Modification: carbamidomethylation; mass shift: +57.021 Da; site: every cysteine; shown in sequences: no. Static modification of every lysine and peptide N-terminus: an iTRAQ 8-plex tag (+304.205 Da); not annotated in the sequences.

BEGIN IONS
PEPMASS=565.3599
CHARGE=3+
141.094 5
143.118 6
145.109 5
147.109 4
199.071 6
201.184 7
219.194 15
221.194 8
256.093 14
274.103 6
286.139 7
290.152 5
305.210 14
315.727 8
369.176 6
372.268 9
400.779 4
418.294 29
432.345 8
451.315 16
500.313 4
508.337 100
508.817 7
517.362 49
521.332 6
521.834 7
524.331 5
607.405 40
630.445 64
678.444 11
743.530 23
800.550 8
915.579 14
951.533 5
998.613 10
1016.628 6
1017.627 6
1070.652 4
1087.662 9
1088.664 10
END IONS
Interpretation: LVLLGDTAVGK (confident)
Elemental formula: C63[13C]14H136N18[15N]2O21 | Precursor error: -1.2 ppm | From protein: Uncharacterized protein (PTTT1_LOCUS28209, A0A8J9X4H6) | Position in protein: 18-28 | Species: Phaeodactylum tricornutum | Neutral mass: 1693.058 Da
Ions assigned: 256.093 = internal GDT-H2O; 274.103 = internal GDT; 286.139 = internal LGD; 305.210 = cleaved tag; 418.294 = b1; 451.315 = y1; 508.337 = y2; 517.362 = b2; 607.405 = y3; 630.445 = b3; 678.444 = y4; 743.530 = b4; 800.550 = b5; 915.579 = b6; 951.533 = y7; 998.613 = b7-H2O; 1016.628 = b7; 1017.627 = b7 M+1; 1087.662 = b8; 1088.664 = b8 M+1

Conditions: The sample comes from Phaeodactylum tricornutum. Conditions of this sample: material: cells. The proteins underwent trypsin digestion. Acquisition instrument: LTQ Orbitrap Velos.